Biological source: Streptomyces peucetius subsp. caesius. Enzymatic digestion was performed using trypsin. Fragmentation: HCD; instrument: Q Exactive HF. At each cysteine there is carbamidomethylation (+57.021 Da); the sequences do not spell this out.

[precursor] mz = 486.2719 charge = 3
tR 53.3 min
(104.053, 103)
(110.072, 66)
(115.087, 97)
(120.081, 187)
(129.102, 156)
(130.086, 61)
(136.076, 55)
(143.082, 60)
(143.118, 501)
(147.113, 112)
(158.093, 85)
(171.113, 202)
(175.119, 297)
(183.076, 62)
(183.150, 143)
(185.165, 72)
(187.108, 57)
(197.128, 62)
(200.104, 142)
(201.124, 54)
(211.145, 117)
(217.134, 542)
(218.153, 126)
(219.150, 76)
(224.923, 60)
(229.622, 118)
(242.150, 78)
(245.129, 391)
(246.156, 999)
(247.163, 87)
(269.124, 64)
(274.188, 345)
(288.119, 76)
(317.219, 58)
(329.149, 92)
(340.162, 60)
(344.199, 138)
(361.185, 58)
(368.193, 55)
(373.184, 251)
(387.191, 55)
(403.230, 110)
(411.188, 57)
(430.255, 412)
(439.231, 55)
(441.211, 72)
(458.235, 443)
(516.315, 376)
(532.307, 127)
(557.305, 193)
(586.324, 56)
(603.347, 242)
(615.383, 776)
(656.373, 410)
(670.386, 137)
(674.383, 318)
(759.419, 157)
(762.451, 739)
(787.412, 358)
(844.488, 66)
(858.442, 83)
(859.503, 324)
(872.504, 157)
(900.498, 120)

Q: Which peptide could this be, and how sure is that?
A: RTDLIGMIVPDAR
Estimated confidence: 0.99

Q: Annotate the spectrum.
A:
175.12: y1
246.16: y2
361.19: y3
458.24: y4
229.62: y4 2+
557.31: y5
670.39: y6
373.18: b3
656.37: b6
787.41: b7
900.50: b8
158.09: y1-NH3
441.21: y4-NH3
759.42: a7
872.50: a8
344.20: MIV internal
104.05: immonium M
Probably mixed in: IPFVIEVR (2+, m/z 486.80): b2 211.15, y2 274.19, y3 403.23, y4 516.32, y5 615.38, y6 762.45, y7 859.50